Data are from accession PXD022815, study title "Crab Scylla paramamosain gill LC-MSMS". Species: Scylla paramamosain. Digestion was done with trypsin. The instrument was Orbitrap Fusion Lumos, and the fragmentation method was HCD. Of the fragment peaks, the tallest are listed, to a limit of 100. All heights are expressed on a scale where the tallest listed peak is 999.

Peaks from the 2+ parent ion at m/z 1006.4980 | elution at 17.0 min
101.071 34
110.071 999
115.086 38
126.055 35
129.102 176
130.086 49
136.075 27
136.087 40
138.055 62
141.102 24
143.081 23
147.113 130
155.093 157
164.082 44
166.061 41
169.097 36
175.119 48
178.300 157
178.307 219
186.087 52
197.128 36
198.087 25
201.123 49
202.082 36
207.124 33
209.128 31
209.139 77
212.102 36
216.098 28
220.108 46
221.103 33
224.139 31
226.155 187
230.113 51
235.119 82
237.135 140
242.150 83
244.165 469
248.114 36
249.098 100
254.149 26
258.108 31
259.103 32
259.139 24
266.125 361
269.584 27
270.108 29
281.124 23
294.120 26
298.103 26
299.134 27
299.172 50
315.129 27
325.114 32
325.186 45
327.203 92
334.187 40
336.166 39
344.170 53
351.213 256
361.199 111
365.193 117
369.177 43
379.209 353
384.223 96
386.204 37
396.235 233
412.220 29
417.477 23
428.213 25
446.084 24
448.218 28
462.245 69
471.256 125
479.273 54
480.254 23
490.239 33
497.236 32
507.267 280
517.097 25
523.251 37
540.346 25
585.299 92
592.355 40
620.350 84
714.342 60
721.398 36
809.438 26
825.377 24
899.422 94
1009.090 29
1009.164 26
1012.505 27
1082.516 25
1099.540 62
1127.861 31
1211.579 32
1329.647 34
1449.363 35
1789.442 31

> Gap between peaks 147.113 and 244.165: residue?
The observed gap, 97.052, agrees with the residue mass of proline (P), 97.053.

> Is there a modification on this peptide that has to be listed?
Yes. Modification(s): oxidation on M17.

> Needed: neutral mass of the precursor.
That works out to 2010.981 Da: (m/z − 1.00728) × 2.

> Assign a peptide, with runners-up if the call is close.
1) AAVHQLTQSLGQENSGM[+15.9949]PK	0.98

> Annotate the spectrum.
imm(Q) 101.071
imm(H) 110.071
a2 115.086
y1-18 129.102
y1-17 130.086
b2 143.081
y1 147.113
b3-18 224.139
y2-18 226.155
b3 242.150
y2 244.165
int. NSG 259.103
int. LGQ 299.172
int. GQE 315.129
y3-64 327.203
a4 351.213
b4-18 361.199
int. VHQ 365.193
b4 379.209
y4-64 384.223
int. QSLG 386.204
int. LGQE 428.213
y4 448.218
y5-64 471.256
a5 479.273
int. HQLT 480.254
b5-17 490.239
b5 507.267
y6-64 585.299
a6 592.355
b6 620.350
y7-64 714.342
b7 721.398
y9-64 899.422
y10-64 1012.505
y11-64 1099.540

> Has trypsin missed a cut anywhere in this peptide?
No missed cleavages.

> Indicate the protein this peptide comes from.
Dihydropteridine reductase (O3P69_005204, A0AAW0UAF1), residues 179 to 197.

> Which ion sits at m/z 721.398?
Peak m/z 721.398 -> b7: the first 7 residues (AAVHQLT), charge 1+.